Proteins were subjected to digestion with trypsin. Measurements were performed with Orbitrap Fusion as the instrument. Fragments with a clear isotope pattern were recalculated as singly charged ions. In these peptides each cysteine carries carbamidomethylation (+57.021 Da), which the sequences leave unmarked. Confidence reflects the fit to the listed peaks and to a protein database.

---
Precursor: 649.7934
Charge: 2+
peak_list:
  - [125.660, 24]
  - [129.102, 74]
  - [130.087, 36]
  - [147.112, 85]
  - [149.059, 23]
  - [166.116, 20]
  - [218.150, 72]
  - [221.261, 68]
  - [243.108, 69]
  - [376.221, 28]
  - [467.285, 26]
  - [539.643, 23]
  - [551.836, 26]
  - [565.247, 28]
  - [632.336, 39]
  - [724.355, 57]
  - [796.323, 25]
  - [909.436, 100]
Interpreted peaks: {"147.112": "y1+ +K", "218.150": "y2+ +A", "376.221": "y4+ +SA", "724.355": "y7+ +ANY", "909.436": "y9+ +GQ", "243.108": "b3+ +AGN", "129.102": "y1-H2O+", "130.087": "y1-NH3+"}
Interpretation: AGNM(ox)GQANYSAAK
Confidence: 99%
Elemental formula: C52H83N17O20S; Precursor mass error: +0.1 ppm; Backbone bonds with an ion: 6 of 12; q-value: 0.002; Residues the ladder does not order: A1-N3, G5-Q6, A7-Y9, S10-A11